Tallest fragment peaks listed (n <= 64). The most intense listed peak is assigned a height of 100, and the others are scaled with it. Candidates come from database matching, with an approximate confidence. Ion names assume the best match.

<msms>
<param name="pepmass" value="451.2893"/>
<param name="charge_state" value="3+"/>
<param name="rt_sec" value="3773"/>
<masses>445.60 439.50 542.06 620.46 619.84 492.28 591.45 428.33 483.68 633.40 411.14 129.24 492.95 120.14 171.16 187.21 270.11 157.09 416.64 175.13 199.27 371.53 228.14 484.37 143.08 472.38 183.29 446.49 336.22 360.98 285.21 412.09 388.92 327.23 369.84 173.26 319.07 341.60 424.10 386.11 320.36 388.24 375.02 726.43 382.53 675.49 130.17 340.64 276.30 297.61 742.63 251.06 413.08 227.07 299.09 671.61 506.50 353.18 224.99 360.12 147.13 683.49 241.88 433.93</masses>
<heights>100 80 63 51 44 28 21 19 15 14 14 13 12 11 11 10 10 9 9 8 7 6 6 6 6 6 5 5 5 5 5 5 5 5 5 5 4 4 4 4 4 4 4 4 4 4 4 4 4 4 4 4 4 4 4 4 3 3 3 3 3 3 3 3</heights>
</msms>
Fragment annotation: 175.13 -> y1 +R; 428.33 -> y8++; 492.28 -> y9++ +Q; 542.06 -> y10++ +V; 591.45 -> y11++ +V; 619.84 -> y12++ +G; 171.16 -> b2 +IG; 270.11 -> b3 +V; 157.09 -> y1-H2O; 445.60 -> prec-H2O+++
Sequence: IGVVQIAGLVARR
Match confidence: confident, 99%
Close rivals: -
PTMs: none
Theoretical neutral mass: 1350.8460 Da
Mass error: +0.1 ppm
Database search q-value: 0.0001
Neutral mass: 1350.846 Da
Order not shown by the fragments: I6-R12

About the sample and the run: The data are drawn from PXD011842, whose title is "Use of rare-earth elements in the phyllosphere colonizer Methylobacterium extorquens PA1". The sample was taken from Methylorubrum extorquens PA1. The protease used was trypsin. Acquisition: HCD on Orbitrap Fusion. Fragment m/z values are accurate only to about 0.5.